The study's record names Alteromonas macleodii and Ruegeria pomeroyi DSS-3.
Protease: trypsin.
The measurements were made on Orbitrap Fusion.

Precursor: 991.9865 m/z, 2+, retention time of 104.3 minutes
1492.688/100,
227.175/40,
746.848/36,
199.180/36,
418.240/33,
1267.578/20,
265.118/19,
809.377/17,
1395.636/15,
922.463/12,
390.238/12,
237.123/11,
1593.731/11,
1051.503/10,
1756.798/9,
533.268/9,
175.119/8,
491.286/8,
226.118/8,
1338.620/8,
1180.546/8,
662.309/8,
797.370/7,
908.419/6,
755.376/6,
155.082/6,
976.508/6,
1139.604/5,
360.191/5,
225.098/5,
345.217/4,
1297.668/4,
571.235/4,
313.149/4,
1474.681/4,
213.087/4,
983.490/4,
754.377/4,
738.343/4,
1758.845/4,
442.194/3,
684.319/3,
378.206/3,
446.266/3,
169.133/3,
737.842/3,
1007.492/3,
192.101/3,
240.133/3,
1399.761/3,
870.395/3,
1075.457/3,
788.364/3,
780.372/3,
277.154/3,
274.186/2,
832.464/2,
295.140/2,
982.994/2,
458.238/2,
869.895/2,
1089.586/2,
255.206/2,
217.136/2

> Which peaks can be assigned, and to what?
175.119 y1
274.186 y2
418.240 y4
533.268 y5
662.309 y6
809.377 y7
922.463 y8
1051.503 y9
1180.546 y10
1267.578 y11
1338.620 y12
1395.636 y13
1492.688 y14
746.848 y14++
1593.731 y15
797.370 y15++
1756.798 y16
227.175 b2
390.238 b3
491.286 b4
1474.681 y14-H2O
737.842 y14-H2O++
788.364 y15-H2O++
869.895 y16-H2O++
870.395 y16-NH3++
199.180 a2
155.082 internal-PG
226.118 internal-PGA
237.123 internal-YT-CO
265.118 internal-YT
277.154 internal-IY
313.149 internal-PGAS
442.194 internal-PGASE
571.235 internal-PGASEE
738.343 y14-H2O++ 13C

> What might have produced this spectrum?
LIYTPGASEELFEDGSVR [0.99]